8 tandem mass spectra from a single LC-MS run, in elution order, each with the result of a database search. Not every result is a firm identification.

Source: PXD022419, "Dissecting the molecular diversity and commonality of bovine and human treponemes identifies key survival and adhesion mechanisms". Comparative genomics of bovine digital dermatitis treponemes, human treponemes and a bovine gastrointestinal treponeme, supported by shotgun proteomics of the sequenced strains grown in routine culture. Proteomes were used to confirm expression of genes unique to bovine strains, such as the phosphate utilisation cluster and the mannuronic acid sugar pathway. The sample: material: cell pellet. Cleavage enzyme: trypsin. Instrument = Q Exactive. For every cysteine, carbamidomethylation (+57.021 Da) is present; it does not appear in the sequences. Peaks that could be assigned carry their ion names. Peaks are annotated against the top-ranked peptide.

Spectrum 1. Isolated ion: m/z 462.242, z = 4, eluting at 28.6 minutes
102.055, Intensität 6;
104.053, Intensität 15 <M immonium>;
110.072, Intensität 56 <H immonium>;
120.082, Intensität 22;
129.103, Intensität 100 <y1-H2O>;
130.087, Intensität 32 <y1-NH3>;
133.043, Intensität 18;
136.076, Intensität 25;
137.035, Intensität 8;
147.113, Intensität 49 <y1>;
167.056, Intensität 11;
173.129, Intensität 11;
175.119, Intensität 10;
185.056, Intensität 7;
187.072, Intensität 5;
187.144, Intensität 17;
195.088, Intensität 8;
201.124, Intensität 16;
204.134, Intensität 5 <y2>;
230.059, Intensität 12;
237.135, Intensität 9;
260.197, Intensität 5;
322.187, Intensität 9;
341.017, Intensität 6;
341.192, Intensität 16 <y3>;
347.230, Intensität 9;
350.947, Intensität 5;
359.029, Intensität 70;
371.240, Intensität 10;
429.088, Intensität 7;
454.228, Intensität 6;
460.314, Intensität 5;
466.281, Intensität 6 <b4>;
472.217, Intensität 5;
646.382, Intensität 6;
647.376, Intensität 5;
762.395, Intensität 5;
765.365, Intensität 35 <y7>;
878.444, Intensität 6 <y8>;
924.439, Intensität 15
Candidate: TKVHMNVGTIGH[Oxidation]VDHGK
Est. probability: 20%
Runners-up: TKVHMNVGTIGHVDH[Oxidation]GK - 10%

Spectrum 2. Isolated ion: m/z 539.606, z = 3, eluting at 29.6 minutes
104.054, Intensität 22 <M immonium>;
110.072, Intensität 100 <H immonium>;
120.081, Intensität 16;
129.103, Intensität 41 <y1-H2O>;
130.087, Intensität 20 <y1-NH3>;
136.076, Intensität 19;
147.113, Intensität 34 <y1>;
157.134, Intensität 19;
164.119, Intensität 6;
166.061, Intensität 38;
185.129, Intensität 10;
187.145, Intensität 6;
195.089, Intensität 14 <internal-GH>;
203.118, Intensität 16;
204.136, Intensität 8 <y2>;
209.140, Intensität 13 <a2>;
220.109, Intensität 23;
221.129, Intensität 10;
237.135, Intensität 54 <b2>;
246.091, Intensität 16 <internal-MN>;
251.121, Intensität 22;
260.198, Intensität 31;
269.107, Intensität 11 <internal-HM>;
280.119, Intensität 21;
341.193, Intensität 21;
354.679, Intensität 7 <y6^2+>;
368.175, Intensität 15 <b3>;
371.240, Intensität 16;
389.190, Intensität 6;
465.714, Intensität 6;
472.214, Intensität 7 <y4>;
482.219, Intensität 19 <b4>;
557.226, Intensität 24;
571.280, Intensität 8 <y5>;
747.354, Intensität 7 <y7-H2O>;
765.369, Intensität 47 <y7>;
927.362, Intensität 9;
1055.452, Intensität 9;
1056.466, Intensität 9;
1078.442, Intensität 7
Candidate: VHMNVGTIGHVDH[Oxidation]GK
Est. probability: 35%
Runners-up: VHMNVGTIGH[Oxidation]VDHGK - 10%

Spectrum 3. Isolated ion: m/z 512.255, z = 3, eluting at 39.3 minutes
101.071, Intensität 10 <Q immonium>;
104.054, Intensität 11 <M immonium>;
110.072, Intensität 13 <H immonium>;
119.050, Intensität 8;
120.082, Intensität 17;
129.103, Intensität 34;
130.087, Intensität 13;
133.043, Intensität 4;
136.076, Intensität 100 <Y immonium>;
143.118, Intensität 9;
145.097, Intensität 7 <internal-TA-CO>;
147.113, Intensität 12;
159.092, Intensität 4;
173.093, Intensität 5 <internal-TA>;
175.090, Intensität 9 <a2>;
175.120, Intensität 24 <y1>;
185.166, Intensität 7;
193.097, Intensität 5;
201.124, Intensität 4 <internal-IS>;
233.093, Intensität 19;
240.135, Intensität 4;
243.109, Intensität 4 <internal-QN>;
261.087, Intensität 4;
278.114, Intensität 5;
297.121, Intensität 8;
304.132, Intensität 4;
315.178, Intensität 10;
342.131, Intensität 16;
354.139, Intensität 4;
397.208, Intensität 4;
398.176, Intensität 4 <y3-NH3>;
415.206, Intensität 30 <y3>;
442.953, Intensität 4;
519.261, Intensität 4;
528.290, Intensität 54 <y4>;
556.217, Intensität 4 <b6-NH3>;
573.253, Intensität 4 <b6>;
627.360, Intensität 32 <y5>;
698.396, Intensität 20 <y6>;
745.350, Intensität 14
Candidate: MAQNAGYTAVISH[Oxidation]R
Est. probability: 40%
Runners-up: n/a

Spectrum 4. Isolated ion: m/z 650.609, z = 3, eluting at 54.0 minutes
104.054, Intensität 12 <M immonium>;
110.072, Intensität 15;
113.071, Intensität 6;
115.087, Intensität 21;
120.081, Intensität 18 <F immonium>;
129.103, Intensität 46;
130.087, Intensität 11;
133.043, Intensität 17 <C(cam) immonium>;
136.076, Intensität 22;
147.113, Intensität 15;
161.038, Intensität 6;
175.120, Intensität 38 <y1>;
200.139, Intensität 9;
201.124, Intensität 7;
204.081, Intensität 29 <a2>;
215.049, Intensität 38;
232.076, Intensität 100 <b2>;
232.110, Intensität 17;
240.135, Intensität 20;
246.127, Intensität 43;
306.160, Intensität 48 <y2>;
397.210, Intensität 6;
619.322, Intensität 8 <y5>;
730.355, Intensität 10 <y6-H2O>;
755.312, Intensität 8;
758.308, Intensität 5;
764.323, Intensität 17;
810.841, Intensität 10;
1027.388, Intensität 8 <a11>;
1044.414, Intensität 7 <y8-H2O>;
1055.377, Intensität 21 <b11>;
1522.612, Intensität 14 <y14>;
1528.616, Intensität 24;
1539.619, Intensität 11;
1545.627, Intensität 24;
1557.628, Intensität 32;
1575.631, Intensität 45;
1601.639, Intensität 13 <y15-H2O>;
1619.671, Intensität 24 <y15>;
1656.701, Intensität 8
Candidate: ACVPSGASTGEFEALEMR + a calcium ion in place of two protons (+37.947 Da) (site open)
Est. probability: 40%
Runners-up: n/a

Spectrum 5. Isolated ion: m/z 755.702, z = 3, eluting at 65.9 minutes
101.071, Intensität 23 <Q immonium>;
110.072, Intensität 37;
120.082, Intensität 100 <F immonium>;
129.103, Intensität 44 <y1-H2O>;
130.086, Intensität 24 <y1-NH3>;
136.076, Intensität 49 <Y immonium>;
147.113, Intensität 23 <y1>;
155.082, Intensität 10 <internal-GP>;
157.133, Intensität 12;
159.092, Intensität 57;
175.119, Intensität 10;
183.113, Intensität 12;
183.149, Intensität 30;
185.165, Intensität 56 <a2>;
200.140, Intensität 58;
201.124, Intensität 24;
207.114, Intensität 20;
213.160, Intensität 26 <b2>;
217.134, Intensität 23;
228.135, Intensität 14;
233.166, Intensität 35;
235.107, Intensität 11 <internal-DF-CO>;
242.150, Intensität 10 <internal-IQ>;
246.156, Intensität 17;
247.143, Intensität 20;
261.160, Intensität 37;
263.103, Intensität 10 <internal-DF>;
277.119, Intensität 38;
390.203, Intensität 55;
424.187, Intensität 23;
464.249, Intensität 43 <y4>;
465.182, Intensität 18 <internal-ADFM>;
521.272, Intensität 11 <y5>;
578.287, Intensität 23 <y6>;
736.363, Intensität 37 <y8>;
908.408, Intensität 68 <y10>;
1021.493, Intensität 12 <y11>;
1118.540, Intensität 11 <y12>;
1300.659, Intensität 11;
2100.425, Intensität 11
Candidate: VIADFMIQGGDPLGN[Deamidated]GTGGPGYK
Est. probability: 90%
Runners-up: n/a
Explained intensity: 53%
Bond coverage: 9 of 22

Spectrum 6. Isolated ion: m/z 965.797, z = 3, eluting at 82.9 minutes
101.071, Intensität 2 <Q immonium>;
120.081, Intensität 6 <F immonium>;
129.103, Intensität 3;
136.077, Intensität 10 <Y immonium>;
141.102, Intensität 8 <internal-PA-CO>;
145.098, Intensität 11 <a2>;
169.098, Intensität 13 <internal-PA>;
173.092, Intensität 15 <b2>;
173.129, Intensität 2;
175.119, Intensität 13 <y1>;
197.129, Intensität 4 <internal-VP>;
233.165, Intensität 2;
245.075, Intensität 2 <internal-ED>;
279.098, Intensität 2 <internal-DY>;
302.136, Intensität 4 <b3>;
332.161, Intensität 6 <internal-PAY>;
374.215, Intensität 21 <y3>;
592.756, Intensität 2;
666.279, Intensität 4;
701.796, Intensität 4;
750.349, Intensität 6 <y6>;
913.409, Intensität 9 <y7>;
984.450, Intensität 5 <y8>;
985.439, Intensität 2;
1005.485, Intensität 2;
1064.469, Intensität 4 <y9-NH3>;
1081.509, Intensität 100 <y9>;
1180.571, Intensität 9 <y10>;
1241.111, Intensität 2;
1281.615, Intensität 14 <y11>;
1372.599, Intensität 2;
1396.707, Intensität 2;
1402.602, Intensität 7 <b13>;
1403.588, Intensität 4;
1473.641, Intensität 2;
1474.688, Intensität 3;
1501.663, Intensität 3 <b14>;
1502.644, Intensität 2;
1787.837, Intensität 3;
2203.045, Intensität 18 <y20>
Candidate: TAEDYLGETVTEAVITVPAYFNDAQR, carrying a sodium ion in place of a proton (+21.982 Da) at an undetermined site
Est. probability: 90%
Runners-up: n/a

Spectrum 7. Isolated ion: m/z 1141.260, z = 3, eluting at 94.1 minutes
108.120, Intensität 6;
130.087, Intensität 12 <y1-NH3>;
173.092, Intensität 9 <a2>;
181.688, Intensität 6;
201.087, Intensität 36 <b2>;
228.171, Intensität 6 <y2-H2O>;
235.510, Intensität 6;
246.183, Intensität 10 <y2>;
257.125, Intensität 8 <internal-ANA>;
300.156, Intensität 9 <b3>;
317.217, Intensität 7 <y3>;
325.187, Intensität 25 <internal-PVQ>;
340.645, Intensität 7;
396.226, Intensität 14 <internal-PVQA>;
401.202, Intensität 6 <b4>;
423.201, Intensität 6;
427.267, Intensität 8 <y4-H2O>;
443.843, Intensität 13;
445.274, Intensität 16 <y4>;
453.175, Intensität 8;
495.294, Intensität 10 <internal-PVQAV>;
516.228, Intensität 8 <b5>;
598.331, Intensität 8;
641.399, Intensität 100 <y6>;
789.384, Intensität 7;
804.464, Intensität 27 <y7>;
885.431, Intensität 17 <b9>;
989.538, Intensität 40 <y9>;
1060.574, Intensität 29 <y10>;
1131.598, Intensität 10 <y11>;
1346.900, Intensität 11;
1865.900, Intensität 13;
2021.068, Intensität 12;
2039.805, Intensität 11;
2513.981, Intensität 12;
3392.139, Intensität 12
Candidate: AEVTDIANAILDGTSAIM[Oxidation]LSGETAAGQYPVQAVK as its M+1 isotope
Est. probability: 90%
Runners-up: n/a
Explained intensity: 75%
Bond coverage: 13 of 33

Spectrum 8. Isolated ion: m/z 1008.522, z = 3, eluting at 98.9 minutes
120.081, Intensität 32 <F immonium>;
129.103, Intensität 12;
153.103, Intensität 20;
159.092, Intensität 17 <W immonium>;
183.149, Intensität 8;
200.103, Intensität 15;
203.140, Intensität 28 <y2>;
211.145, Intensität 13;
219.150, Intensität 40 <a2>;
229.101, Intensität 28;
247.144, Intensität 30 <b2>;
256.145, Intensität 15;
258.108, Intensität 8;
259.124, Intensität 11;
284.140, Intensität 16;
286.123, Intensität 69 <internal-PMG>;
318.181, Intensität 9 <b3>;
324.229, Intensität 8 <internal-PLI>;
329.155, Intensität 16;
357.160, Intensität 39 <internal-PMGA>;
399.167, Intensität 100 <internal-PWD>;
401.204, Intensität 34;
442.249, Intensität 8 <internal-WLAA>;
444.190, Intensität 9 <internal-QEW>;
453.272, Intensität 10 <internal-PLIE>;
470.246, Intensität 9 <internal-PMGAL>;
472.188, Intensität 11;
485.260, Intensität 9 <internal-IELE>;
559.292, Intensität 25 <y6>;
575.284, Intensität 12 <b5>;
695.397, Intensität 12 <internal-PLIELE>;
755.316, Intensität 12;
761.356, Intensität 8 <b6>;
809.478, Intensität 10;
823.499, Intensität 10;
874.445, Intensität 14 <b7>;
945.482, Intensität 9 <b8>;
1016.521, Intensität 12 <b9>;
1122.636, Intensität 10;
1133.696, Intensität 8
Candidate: FVAQEWLAALDKPLIELEPWDPMGALA
Est. probability: 90%
Runners-up: n/a
Explained intensity: 66%
Bond coverage: 9 of 26